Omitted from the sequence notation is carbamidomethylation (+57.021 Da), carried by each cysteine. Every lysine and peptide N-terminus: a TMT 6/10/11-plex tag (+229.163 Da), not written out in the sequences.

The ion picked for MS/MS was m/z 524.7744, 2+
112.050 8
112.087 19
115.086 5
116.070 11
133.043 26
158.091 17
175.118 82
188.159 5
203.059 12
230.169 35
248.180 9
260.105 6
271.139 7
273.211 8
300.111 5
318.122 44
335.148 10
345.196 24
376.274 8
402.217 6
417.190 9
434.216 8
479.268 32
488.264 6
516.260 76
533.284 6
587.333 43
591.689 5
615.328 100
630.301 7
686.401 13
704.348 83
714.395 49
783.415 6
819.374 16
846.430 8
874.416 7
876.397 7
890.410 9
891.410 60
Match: DGNVVCR (prob. 99%)
PTMs: only the fixed ones
Matched intensity: 75%
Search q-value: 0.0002
Neutral mass: 1047.534 Da
Ion assignments:
112.050 8 ?
112.087 19 immonium R-NH3
115.086 5 ?
116.070 11 ?
133.043 26 immonium C(cam)
158.091 17 y1-NH3
175.118 82 y1
188.159 5 ?
203.059 12 ?
230.169 35 tag ion
248.180 9 ?
260.105 6 internal-VC
271.139 7 internal-GNV
273.211 8 ?
300.111 5 ?
318.122 44 y2-NH3
335.148 10 y2
345.196 24 b1
376.274 8 ?
402.217 6 b2
417.190 9 y3-NH3
434.216 8 y3
479.268 32 ?
488.264 6 a3
516.260 76 b3
533.284 6 y4
587.333 43 a4
591.689 5 ?
615.328 100 b4
630.301 7 y5-NH3
686.401 13 a5
704.348 83 y6
714.395 49 b5
783.415 6 ?
819.374 16 ?
846.430 8 ?
874.416 7 ?
876.397 7 ?
890.410 9 ?
891.410 60 ?

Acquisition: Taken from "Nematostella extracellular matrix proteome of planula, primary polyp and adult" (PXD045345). The sample comes from Nematostella vectensis. The sample: material: decellularized mesoglea (extracellular matrix). Proteolytic enzyme: trypsin. For these measurements the instrument was Q Exactive.